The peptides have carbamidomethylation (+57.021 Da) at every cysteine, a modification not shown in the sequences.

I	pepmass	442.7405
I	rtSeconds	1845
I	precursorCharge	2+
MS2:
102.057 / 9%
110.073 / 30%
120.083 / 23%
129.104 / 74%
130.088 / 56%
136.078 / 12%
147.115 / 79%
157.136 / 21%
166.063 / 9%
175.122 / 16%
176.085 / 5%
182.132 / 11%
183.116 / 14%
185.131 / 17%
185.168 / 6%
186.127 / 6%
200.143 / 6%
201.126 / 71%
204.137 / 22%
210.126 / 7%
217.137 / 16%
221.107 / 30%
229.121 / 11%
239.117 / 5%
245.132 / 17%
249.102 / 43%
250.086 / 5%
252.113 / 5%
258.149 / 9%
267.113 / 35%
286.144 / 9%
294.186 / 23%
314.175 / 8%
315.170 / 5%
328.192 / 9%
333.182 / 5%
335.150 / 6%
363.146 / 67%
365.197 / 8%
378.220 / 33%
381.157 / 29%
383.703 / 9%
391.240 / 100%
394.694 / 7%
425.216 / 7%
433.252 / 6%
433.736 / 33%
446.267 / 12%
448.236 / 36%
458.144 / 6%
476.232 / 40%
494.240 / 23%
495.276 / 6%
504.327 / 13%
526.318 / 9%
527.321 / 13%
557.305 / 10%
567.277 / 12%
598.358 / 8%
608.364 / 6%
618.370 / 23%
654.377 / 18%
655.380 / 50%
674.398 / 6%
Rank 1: EHNIPFK (99%)
Modifications: none
Bond coverage: 6 of 6
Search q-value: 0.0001
Order not shown by the fragments: none
Labelled peaks:
391.240  y_3
147.115  y_1
129.104  y_1-H2O
363.146  b_3-H2O
130.088  y_1-NH3
249.102  b_2-H2O
476.232  b_4-H2O
267.113  b_2
378.220  y_6++
433.736  prec-H2O++
110.073  immonium H
381.157  b_3
294.186  y_2
618.370  y_5
120.083  immonium F
494.240  b_4
245.132  internal PF
217.137  internal PF-CO
504.327  y_4
102.057  a_1
365.197  internal HNI
252.113  internal HN
239.117  a_2

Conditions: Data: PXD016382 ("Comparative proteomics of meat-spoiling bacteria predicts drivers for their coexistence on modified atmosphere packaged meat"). Sample details: material: bacterial cells; medium: meat simulation medium; time: exponential growth phase. Digestion was done with trypsin. Note that the data were acquired on Q Exactive HF-X with HCD fragmentation.